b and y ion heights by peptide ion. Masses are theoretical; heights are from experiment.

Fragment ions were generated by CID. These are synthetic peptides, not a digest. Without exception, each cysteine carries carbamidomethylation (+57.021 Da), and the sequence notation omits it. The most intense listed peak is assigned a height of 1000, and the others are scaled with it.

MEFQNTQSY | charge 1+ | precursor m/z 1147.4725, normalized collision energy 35
966.399 1000 = b8, 879.367 941 = b7, 751.308 739 = b6, 887.389 676 = y7
650.260 431 = b5, 740.321 217 = y6, 536.217 208 = b4, 612.262 184 = y5
408.159 97 = b3, 397.172 41 = y3, 498.219 34 = y4, 1016.432 12 = y8

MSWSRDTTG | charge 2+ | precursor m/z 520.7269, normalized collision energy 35
822.374 1000 = y7, 411.691 875 = y7++, 636.295 595 = y6, 864.367 503 = b7
492.191 437 = b4, 909.406 416 = y8, 483.211 388 = b8++, 219.080 285 = b2
455.207 269 = y8++, 432.687 216 = b7++, 549.263 194 = y5, 177.087 157 = y2
648.292 147 = b5, 763.319 123 = b6, 405.159 99 = b3, 393.162 53 = y4
278.135 46 = y3, 275.135 42 = y5++, 382.163 39 = b6++, 965.415 2 = b8

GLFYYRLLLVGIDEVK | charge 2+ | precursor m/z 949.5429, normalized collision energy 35
1238.730 1000 = b10, 660.356 567 = y6, 913.493 474 = b7, 1139.661 424 = b9
1026.577 374 = b8, 759.425 372 = y7, 872.509 362 = y8, 1652.905 290 = b14
1523.862 268 = b13, 1408.835 257 = b12, 800.409 254 = b6, 1751.973 191 = b15
1098.677 176 = y10, 1295.751 165 = b11, 864.490 157 = y14++, 790.956 117 = y13++
490.251 92 = y4, 985.593 92 = y9, 876.490 91 = b15++, 375.224 81 = y3
709.424 76 = y12++, 603.335 71 = y5, 1417.841 59 = y12, 648.379 57 = b11++
762.435 48 = b13++, 1254.778 41 = y11, 570.334 37 = b9++, 619.868 30 = b10++
644.308 28 = b5, 513.792 28 = b8++, 1580.905 17 = y13, 493.300 14 = y9++
481.245 14 = b4, 318.181 12 = b3, 1841.057 7 = y15

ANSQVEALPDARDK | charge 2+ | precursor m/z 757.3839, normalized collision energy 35
701.358 1000 = y6, 489.278 425 = y4, 1014.521 358 = y9, 885.479 271 = y8
814.442 265 = y7, 664.844 195 = y12++, 1113.590 155 = y10, 813.410 119 = b8
684.331 78 = b13++, 700.326 63 = b7, 629.289 49 = b6, 500.246 47 = b5
1367.655 39 = b13, 604.305 37 = y5, 1025.490 36 = b10, 721.865 33 = y13++
621.328 30 = y11++, 418.241 25 = y3, 401.178 24 = b4, 1252.628 23 = b12
557.299 22 = y10++, 1096.527 18 = b11, 273.119 15 = b3, 1241.648 13 = y11
1328.680 11 = y12, 262.140 7 = y2, 507.764 5 = y9++, 910.463 5 = b9
626.818 4 = b12++, 443.243 3 = y8++